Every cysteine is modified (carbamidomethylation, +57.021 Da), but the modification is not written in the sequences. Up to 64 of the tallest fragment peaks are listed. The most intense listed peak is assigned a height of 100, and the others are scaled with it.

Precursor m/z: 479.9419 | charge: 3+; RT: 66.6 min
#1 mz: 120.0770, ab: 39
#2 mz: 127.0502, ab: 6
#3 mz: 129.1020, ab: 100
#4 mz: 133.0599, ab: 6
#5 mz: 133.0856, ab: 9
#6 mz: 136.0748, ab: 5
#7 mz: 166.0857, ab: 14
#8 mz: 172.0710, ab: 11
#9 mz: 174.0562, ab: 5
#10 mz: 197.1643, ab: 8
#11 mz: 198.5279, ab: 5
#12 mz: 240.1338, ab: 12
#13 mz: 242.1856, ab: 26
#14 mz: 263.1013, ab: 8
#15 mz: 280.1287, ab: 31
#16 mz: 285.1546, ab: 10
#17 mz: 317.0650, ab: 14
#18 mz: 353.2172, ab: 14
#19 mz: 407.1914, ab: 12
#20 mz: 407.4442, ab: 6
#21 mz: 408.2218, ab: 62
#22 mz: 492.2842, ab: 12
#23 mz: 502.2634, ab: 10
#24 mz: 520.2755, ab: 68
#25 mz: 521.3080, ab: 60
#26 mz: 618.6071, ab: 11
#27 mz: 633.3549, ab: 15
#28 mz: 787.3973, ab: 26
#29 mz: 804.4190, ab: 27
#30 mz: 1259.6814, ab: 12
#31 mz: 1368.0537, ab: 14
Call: KYDIIGNILKNF - very strong
PTMs: none | Chemical formula: C68H108N16O18 | Monoisotopic mass: 1436.8028 Da | Precursor mass error: +0.8 ppm | Cleavages seen: 8 of 11 | Organism: Mus musculus
Explained peaks: {"136.0748": "immonium Y", "166.0857": "y1", "172.0710": "GN internal", "242.1856": "LK internal", "263.1013": "y2-NH3", "280.1287": "y2", "285.1546": "IGN internal", "407.1914": "b3", "408.2218": "y3", "502.2634": "b4-H2O", "520.2755": "b4", "521.3080": "y4", "633.3549": "b5", "787.3973": "b7-NH3", "804.4190": "b7"}

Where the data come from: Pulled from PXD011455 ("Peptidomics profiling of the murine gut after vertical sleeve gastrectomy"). The sample is from Mus musculus. Recorded for this sample: extract: 80% acetonitrile supernatant, HLB solid phase extraction, reduced and alkylated peptides. The workflow contained no protease digestion step. Acquired on Q Exactive.